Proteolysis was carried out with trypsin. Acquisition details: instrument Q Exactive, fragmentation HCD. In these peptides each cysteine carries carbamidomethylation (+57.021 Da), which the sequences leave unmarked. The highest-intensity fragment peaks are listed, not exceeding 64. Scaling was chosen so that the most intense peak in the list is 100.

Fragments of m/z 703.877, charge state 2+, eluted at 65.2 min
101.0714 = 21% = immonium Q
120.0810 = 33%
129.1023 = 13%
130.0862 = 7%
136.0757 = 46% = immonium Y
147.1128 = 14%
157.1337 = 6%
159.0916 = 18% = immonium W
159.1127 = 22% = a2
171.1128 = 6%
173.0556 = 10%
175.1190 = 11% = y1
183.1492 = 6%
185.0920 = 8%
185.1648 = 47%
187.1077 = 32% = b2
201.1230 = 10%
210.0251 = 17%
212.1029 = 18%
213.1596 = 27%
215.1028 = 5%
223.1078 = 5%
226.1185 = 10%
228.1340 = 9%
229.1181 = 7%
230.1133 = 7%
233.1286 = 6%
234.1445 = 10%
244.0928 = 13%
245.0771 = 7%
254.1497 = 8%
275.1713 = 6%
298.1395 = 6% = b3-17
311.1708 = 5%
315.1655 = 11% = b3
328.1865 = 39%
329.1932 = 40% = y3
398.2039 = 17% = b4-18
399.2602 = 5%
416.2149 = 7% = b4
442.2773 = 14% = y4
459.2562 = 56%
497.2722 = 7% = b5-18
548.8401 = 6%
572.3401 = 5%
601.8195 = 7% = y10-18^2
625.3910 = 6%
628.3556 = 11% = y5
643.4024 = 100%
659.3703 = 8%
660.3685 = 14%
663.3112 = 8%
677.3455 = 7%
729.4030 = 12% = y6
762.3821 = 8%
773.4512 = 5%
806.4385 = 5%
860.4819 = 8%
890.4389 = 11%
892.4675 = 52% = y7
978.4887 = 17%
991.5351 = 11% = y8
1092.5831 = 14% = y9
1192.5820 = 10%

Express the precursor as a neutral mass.
The calculation (m/z − 1.00728) × 2 returns 1405.739 Da.

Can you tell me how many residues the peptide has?
Residue count: 12.

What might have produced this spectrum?
SVQTVYTWLPGR
Match confidence: 0.99

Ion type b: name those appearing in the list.
b2, b3 and b4.

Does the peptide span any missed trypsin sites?
None present.